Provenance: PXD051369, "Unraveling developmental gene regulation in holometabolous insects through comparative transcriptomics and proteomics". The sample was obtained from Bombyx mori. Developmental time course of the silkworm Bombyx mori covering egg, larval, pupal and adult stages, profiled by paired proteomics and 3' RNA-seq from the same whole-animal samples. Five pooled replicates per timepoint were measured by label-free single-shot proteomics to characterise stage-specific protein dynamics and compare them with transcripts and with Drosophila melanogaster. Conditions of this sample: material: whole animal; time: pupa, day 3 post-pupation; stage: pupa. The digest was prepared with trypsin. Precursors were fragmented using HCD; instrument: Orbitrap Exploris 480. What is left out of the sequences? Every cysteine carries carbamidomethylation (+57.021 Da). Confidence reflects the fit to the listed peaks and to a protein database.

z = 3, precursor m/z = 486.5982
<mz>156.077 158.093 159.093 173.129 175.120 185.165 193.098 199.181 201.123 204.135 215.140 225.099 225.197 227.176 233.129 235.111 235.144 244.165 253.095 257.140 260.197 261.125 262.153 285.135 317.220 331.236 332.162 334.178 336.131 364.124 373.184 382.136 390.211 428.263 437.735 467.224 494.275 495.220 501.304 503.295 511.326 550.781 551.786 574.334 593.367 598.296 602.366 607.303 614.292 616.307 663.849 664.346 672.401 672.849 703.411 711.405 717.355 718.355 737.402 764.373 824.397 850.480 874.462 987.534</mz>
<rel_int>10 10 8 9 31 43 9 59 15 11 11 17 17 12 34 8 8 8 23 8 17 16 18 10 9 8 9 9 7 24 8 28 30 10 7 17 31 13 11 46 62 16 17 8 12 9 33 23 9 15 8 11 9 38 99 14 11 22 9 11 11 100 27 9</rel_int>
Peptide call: LLEDHFTVLQSR [99%]
Mods: none; Elemental formula: C65H104N18O20; Precursor mass error: +3.7 ppm; Intensity explained: 59%; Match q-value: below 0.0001; Residues whose order the peaks leave open: none
Explained peaks: {"y7": 850.480, "y6": 703.411, "a2": 199.181, "y4": 503.295, "y11++": 672.849, "y5": 602.366, "y8++": 494.275, "y1": 175.120, "y3": 390.211, "int EDH": 382.136, "int EDH-H2O": 364.124, "int DH": 253.095, "y10-H2O++": 607.303, "y2": 262.153, "int DH-CO": 225.099, "y9++": 551.786, "y10++": 616.307, "int TV": 201.123, "int LEDH": 495.220, "b2": 227.176, "y11-NH3++": 664.346, "int HF": 285.135, "y1-NH3": 158.093, "int TV-CO": 173.129, "y8": 987.534, "int HF-CO": 257.140, "y11-H2O++": 663.849, "y3-NH3": 373.184}